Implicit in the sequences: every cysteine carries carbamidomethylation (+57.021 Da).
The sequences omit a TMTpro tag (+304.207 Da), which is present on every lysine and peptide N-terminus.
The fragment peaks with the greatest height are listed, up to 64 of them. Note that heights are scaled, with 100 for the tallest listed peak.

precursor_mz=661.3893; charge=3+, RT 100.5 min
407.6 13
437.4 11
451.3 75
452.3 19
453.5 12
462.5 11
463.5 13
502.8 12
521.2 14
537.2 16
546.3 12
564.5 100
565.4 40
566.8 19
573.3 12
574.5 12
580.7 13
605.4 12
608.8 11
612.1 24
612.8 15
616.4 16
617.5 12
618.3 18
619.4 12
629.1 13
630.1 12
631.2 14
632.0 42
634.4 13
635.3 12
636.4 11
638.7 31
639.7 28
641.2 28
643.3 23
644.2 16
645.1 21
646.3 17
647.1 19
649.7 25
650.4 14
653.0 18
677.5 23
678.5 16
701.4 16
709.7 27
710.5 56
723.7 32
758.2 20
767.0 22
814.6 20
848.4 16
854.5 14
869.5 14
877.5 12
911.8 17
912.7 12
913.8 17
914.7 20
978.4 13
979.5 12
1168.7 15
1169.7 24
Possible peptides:
1. SGYIESVQHILK (confidence 99%)
Mods: only the fixed ones; Molecular formula: C78[13C]14H150N18[15N]4O25; Monoisotopic mass: 1981.1494 Da; Error: -1.7 ppm; Share of listed intensity explained: 24%; Bond coverage: 5 of 11; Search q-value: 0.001; Order taken from the database: S1-E5, S6-Q8
Annotation: 564.5 (y2), 451.3 (y1), 565.4 (y2 M+1), 677.5 (y3), 814.6 (y4), 452.3 (y1 M+1), 1168.7 (b8), 854.5 (b5)

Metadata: Organism of origin: Homo sapiens. Experimental condition: strain: HEK293T; material: cell lysate, soluble fraction after heating; treatment: thermal gradient 42-62 °C (PISA); fraction: 2. The enzyme used for digestion was trypsin. Instrument: Orbitrap Eclipse; fragmentation: CID. Fragments were measured at unit resolution, so match them within 0.5 m/z.